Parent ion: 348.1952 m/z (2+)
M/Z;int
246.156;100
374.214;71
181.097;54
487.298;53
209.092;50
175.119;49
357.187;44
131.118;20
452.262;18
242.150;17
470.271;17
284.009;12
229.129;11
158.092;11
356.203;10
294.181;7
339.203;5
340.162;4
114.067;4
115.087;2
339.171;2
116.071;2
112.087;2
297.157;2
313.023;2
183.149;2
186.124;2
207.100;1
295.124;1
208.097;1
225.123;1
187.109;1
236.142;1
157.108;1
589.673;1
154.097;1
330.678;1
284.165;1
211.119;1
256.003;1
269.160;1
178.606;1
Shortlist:
#1 (pyro)-QPLQAR (prob. 0.95)
Elemental formula: C30H50N10O9
Cleavages seen: 4 of 5
From protein: Deoxyhypusine hydroxylase (DOHH, Q9BU89)
Species: Homo sapiens
Residues the ladder does not order: Q1-P2
Explained peaks:
y1	175.119
y2	246.156
y3	374.214
y4	487.298
b2	209.092
y1-H2O	157.108
y1-NH3	158.092
y2-NH3	229.129
y3-H2O	356.203
y3-NH3	357.187
y4-NH3	470.271
y5-NH3++	284.165
a2	181.097
a3	294.181
LQ internal	242.150
PLQ internal	339.203
imm R-NH3	112.087

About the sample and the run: The specimen is from Homo sapiens. Proteins were subjected to digestion with trypsin. These are HCD spectra.